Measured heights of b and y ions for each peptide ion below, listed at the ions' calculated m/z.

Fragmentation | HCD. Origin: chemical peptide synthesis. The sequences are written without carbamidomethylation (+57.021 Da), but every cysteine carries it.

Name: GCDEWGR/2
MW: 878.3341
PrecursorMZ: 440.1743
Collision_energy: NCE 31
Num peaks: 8
175.119 18 y1
218.059 20 b2
232.140 18 y2
333.086 8 b3
411.664 6 y6^2
418.220 33 y3
547.262 29 y4
662.289 100 y5

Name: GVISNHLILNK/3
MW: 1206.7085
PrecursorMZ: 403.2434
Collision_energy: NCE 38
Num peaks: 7
147.113 100 y1
157.097 37 b2
261.156 58 y2
369.237 12 y6^2
374.240 19 y3
487.324 30 y4
600.408 14 y5

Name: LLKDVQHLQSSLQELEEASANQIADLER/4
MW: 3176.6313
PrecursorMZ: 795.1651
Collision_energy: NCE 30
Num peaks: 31
175.119 36 y1
227.175 15 b2
304.162 12 y2
417.246 32 y3
497.616 4 b13^3
532.273 30 y4
540.630 13 b14^3
569.366 4 b5
603.310 91 y5
621.339 7 b16^3
625.349 19 b11^2
681.891 21 b12^2
716.394 62 y6
745.920 39 b13^2
810.441 100 b14^2
821.422 4 b22^3
844.452 26 y7
866.983 45 b15^2
931.505 27 b16^2
947.567 5 b8
958.495 57 y8
996.026 18 b17^2
1008.498 6 y18^2
1029.532 27 y9
1031.544 17 b18^2
1110.579 5 b20^2
1116.564 42 y10
1167.600 8 b21^2
1187.601 17 y11
1231.630 6 b22^2
1316.644 6 y12

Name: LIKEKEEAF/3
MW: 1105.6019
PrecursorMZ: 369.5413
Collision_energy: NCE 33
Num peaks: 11
166.086 100 y1
227.175 10 b2
237.123 5 y2
371.229 9 b6^2
440.724 5 y7^2
484.313 3 b4
497.266 15 y8^2
623.304 2 y5
741.451 3 b6
752.346 4 y6
880.441 5 y7

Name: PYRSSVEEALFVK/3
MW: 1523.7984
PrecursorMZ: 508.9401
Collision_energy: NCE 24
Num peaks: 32
147.113 37 y1
246.181 24 y2
253.670 2 y4^2
261.123 7 b2
289.189 4 y5^2
296.148 21 b5^2
345.682 52 b6^2
393.250 45 y3
410.203 88 b7^2
417.224 5 b3
418.232 4 y7^2
467.766 3 y8^2
474.725 62 b8^2
504.257 3 b4
506.334 40 y4
510.243 59 b9^2
566.785 38 b10^2
577.371 67 y5
591.289 34 b5
632.848 22 y11^2
640.320 16 b11^2
689.854 5 b12^2
690.357 59 b6
706.413 84 y6
714.380 100 y12^2
819.400 27 b7
835.456 78 y7
934.524 3 y8
948.442 9 b8
1019.479 12 b9
1132.563 11 b10
1279.632 4 b11

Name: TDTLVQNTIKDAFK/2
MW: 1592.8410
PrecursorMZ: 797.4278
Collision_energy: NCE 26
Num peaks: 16
147.113 54 y1
217.082 31 b2
294.181 51 y2
318.130 100 b3
365.218 35 y3
431.214 75 b4
480.245 30 y4
530.282 50 b5
608.340 22 y5
658.341 7 b6
689.390 11 y12^2
721.424 8 y6
822.472 11 y7
936.515 28 y8
1064.573 32 y9
1163.642 9 y10

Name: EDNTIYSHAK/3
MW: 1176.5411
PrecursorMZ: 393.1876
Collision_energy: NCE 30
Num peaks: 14
147.113 19 y1
178.108 3 y3^2
218.150 17 y2
221.624 9 y4^2
245.077 2 b2
303.156 38 y5^2
355.209 25 y3
359.120 3 b3
359.698 5 y6^2
442.241 54 y4
460.167 7 b4
605.304 100 y5
718.388 13 y6
819.436 2 y7